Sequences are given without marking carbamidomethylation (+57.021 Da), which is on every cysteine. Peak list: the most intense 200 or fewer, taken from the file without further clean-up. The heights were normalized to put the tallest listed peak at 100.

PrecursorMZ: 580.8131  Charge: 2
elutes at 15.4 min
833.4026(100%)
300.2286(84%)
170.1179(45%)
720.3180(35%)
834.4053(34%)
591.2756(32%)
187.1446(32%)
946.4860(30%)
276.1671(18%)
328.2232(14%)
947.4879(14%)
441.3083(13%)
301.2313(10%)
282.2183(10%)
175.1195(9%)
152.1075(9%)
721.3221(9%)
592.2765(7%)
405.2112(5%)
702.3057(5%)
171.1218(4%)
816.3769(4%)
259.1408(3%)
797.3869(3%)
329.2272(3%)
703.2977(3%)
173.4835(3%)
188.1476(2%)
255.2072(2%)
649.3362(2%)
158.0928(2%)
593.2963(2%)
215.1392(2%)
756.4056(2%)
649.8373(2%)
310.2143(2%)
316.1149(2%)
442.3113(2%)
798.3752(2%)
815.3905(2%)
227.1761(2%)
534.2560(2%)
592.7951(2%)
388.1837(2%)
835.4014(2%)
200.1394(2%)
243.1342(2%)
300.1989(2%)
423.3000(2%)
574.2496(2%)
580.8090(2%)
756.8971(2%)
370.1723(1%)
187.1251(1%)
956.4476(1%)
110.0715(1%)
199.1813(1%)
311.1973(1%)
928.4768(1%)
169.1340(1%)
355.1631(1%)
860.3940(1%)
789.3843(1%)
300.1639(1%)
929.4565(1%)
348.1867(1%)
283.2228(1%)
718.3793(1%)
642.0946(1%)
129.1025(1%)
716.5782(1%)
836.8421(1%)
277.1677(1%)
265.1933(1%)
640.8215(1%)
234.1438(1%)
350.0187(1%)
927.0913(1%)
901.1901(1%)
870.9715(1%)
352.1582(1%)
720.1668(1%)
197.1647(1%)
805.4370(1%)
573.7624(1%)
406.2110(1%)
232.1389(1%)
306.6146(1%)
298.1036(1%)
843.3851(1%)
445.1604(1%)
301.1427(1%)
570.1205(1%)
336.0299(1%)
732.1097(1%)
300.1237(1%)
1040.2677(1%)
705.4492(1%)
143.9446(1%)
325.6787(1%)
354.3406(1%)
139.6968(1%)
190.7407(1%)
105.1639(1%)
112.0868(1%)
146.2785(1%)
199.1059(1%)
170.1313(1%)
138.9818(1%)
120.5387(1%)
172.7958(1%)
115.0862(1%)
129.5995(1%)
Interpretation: K(+86.04)LLEGEETR
Confidence in the match: 90%
Molecular formula: C49H85N13O19
Theoretical neutral mass: 1159.6085 Da
Explained intensity: 78%
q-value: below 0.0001
Precursor neutral mass: 1159.612 Da
Fragment annotation:
immonium R-17	112.09
y1-17	158.09
y1	175.12
a1	187.14
a1 iso1	188.15
internal-LL-28	199.18
internal-LE-28	215.14
internal-LL	227.18
internal-LE	243.13
y2-17	259.14
y2	276.17
y2 iso1	277.17
internal-EGE-18	298.10
a2	300.23
a2 iso1	301.23
b2-18	310.21
b2-17	311.20
internal-EGE	316.11
b2	328.22
b2 iso1	329.23
y3-17	388.18
y3	405.21
y3 iso1	406.21
b3-18	423.30
b3	441.31
b3 iso1	442.31
internal-EGEE	445.16
y4	534.26
y5-17	574.25
p(2+)	580.81
y5	591.28
y5 iso1	592.28
y6-18	702.31
y6-17	703.30
y6	720.32
y6 iso1	721.32
y7-18	815.39
y7-17	816.38
y7	833.40
y7 iso1	834.41
y7 iso2	835.40
y8-18	928.48
y8-17	929.46
y8	946.49
y8 iso1	947.49

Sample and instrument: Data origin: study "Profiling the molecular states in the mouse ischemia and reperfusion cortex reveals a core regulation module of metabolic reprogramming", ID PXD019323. The sample was prepared from Mus musculus. The peptides come from proteins digested with trypsin. Data were collected with HCD fragmentation on Q Exactive Plus.